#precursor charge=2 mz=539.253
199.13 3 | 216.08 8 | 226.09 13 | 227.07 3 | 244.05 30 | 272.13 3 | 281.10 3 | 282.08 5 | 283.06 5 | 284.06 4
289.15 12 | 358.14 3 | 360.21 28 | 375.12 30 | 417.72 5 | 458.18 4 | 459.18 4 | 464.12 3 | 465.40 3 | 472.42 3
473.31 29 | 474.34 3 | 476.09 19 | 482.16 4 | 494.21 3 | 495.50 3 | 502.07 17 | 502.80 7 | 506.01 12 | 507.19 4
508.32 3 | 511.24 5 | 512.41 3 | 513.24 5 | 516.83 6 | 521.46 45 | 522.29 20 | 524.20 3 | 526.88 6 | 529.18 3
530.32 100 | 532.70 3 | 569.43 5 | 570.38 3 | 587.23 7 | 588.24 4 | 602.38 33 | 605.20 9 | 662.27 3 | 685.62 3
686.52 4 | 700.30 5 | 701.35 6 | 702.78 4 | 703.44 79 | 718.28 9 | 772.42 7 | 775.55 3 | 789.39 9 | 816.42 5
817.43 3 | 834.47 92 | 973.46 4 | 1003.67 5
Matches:
* NEMTELANR | firm, 99%
Calculated monoisotopic mass: 1076.4921 Da | Matched intensity: 70% | Order taken from the database: N1-E2, N8-R9
Matched peaks:
y2	289.15
y3	360.21
y4	473.31
y5	602.38
y6	703.44
y7	834.47
y7 2+	417.72
b2	244.05
b3	375.12
b4	476.09
b5	605.20
b6	718.28
b7	789.39
y2-NH3	272.13
y7-H2O	816.42
b2-H2O	226.09
b3-NH3	358.14
b4-H2O	458.18
b5-H2O	587.23
b6-H2O	700.30
b6-NH3	701.35
a2	216.08
precursor-H2O 2+	530.32
y4 M+1	474.34

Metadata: Species of origin: Staphylococcus aureus subsp. aureus str. Newman. Recorded for this sample: strain: Newman; material: cells; medium: chemically defined medium without methionine; treatment: methionine addition after methionine deprivation; dose: 10 mM methionine; time: 60 min after methionine addition; method: Orbitrap Elite, label-free. The digestion used trypsin. The peptide ions were fragmented by CID. Fragment m/z values are accurate only to about 0.5.